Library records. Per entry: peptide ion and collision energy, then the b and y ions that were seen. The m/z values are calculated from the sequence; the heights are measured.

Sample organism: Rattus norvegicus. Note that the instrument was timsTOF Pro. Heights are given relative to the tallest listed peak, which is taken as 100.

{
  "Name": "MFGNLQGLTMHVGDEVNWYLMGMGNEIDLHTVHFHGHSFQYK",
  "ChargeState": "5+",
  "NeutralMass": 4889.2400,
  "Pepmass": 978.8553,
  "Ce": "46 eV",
  "peak_mz": [279.116,336.138,450.181,563.265,585.303,615.792,644.305,672.335,691.323,693.839,744.363,748.345,812.892,865.405,869.434,922.427,926.948,983.490,1003.474,1015.467,1048.011,1096.998,1105.032,1133.543,1150.543,1153.540,1199.063,1219.061,1227.574,1293.094,1349.636,1431.168],
  "int": [34.4,80.6,40.0,44.4,36.3,65.0,46.9,35.0,14.4,66.9,35.0,45.0,49.4,40.6,14.4,40.6,30.6,76.3,40.0,38.1,52.5,21.9,53.8,100.0,49.4,25.6,16.2,70.0,31.2,6.2,42.5,34.4],
  "assignment": ["b2","b3","b4","b5","y4","b11^2","y10^2","y5","b6","y11^2","y12^2","b7","y13^2","b16^2","y14^2","b17^2","y15^2","y16^2","y8","b18^2","y17^2","b19^2","y18^2","y19^2","y9","b20^2","y20^2","b21^2","y21^2","y22^2","y23^2","y24^2"]
}

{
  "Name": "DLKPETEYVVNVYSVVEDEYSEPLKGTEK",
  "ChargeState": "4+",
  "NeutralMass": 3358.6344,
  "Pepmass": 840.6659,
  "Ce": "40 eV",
  "peak_mz": [407.203,434.225,488.735,538.269,562.320,583.309,587.803,644.825,684.356,694.359,698.336,762.857,772.456,812.391,813.399,819.406,861.925,901.499,905.441,976.462,986.973,988.531,1036.507,1040.510,1075.531,1093.529,1143.063,1151.594,1174.599,1192.597,1288.642,1395.664,1524.706],
  "int": [46.7,34.0,14.7,70.0,51.3,48.7,78.0,45.3,12.0,46.0,45.3,46.7,58.6,86.0,100.0,6.0,49.3,34.7,63.3,44.7,79.3,6.0,34.7,48.7,33.3,64.6,30.0,43.3,37.3,36.0,28.0,31.3,22.0],
  "assignment": ["b7^2","y4","b8^2","b9^2","y5","b5","b10^2","b11^2","b6","b12^2","y12^2","y13^2","y7","y14^2","b7","b14^2","y15^2","y8","y16^2","b8","y17^2","y9","y18^2","b18^2","b9","y19^2","y20^2","y10","b10","y21^2","b11","y12","y13"]
}

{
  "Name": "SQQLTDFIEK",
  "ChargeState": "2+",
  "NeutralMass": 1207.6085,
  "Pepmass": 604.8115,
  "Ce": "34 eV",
  "peak_mz": [344.156,389.239,457.241,536.308,558.288,651.335,752.383,820.384,865.467,993.525,1062.510],
  "int": [100.0,68.2,44.2,78.8,8.0,94.7,40.7,45.1,23.9,49.6,42.5],
  "assignment": ["b3","y3","b4","y4","b5","y5","y6","b7","y7","y8","b9"]
}

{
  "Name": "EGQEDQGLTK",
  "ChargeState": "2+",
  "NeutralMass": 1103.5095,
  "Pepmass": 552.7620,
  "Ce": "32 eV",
  "peak_mz": [248.160,315.130,361.245,418.266,444.173,546.325,661.352,790.394,918.453,975.474],
  "int": [42.6,28.5,73.3,85.9,30.7,43.7,72.6,100.0,16.3,15.9],
  "assignment": ["y2","b3","y3","y4","b4","y5","y6","y7","y8","y9"]
}